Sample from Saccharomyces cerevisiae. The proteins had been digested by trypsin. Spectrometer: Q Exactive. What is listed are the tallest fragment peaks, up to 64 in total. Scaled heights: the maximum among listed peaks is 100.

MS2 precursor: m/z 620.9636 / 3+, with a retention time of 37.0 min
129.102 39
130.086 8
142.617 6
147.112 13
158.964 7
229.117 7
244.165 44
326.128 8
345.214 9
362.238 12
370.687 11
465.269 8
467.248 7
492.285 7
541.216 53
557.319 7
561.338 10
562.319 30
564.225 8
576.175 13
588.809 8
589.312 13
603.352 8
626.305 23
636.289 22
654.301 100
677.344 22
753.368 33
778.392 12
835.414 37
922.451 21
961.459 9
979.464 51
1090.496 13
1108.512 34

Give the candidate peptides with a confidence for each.
MGHSGAIVEGSGTDAESKK
Confidence in the match: 99%

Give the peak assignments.
654.301: b7
541.216: b6
979.464: y10
129.102: y1-H2O
835.414: y8
1108.512: y11
753.368: b8
562.319: y5
626.305: a7
677.344: y6
636.289: b7-H2O
922.451: y9
147.112: y1
1090.496: y11-H2O
362.238: y3
778.392: y7
961.459: y10-H2O
345.214: y3-NH3
130.086: y1-NH3
326.128: b3
229.117: VE internal